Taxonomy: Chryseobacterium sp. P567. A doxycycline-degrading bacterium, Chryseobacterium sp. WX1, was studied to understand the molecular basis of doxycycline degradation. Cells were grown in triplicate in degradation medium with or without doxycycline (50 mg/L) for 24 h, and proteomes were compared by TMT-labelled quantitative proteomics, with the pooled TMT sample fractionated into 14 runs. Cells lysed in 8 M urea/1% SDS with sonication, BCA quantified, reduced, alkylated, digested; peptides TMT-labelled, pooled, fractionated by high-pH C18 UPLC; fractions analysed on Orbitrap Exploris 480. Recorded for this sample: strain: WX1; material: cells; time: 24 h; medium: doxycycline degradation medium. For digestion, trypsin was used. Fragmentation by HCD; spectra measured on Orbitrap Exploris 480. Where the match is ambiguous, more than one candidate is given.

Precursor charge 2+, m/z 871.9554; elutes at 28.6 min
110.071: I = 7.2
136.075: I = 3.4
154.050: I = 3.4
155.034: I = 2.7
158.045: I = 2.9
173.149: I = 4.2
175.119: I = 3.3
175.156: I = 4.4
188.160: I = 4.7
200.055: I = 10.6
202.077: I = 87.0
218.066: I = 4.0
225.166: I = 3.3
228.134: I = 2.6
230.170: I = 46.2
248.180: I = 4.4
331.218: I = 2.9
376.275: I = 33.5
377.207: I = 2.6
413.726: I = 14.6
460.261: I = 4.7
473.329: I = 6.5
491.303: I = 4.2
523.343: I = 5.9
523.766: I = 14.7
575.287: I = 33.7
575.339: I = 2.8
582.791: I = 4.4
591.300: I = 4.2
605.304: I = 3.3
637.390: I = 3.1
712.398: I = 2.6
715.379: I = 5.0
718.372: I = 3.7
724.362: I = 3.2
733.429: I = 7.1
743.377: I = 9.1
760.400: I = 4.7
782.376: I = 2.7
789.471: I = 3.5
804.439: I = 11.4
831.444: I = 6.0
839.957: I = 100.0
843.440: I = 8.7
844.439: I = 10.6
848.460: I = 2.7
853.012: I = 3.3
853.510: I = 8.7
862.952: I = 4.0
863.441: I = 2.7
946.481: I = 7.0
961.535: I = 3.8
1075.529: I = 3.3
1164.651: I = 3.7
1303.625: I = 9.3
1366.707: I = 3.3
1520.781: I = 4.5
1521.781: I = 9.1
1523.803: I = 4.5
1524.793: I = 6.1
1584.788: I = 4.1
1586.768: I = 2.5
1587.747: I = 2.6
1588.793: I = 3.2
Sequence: [+229.1629]-M[+15.9949]NYQLDEIDK[+229.1629] (90%)
Mass error: +0.0 ppm
Matched intensity: 39%
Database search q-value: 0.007
Order not shown by the fragments: N2-Q4, E7-I8
Peak labels:
110.071: I = 7.2 [none]
136.075: I = 3.4 [immonium Y]
154.050: I = 3.4 [none]
155.034: I = 2.7 [none]
158.045: I = 2.9 [none]
173.149: I = 4.2 [none]
175.119: I = 3.3 [none]
175.156: I = 4.4 [none]
188.160: I = 4.7 [none]
200.055: I = 10.6 [none]
202.077: I = 87.0 [none]
218.066: I = 4.0 [none]
225.166: I = 3.3 [none]
228.134: I = 2.6 [none]
230.170: I = 46.2 [whole tag]
248.180: I = 4.4 [none]
331.218: I = 2.9 [none]
376.275: I = 33.5 [y1]
377.207: I = 2.6 [b1]
413.726: I = 14.6 [none]
460.261: I = 4.7 [none]
473.329: I = 6.5 [none]
491.303: I = 4.2 [y2]
523.343: I = 5.9 [none]
523.766: I = 14.7 [none]
575.287: I = 33.7 [none]
575.339: I = 2.8 [none]
582.791: I = 4.4 [none]
591.300: I = 4.2 [none]
605.304: I = 3.3 [none]
637.390: I = 3.1 [none]
712.398: I = 2.6 [none]
715.379: I = 5.0 [none]
718.372: I = 3.7 [b4-CH4SO]
724.362: I = 3.2 [none]
733.429: I = 7.1 [y4]
743.377: I = 9.1 [none]
760.400: I = 4.7 [none]
782.376: I = 2.7 [b4]
789.471: I = 3.5 [none]
804.439: I = 11.4 [none]
831.444: I = 6.0 [y5-NH3]
839.957: I = 100.0 [parent-CH4SO²⁺]
843.440: I = 8.7 [none]
844.439: I = 10.6 [none]
848.460: I = 2.7 [y5]
853.012: I = 3.3 [none]
853.510: I = 8.7 [none]
862.952: I = 4.0 [parent-H2O²⁺]
863.441: I = 2.7 [parent-NH3²⁺]
946.481: I = 7.0 [b6-CH4SO]
961.535: I = 3.8 [y6]
1075.529: I = 3.3 [b7-CH4SO]
1164.651: I = 3.7 [none]
1303.625: I = 9.3 [none]
1366.707: I = 3.3 [y9]
1520.781: I = 4.5 [none]
1521.781: I = 9.1 [none]
1523.803: I = 4.5 [none]
1524.793: I = 6.1 [none]
1584.788: I = 4.1 [none]
1586.768: I = 2.5 [none]
1587.747: I = 2.6 [none]
1588.793: I = 3.2 [none]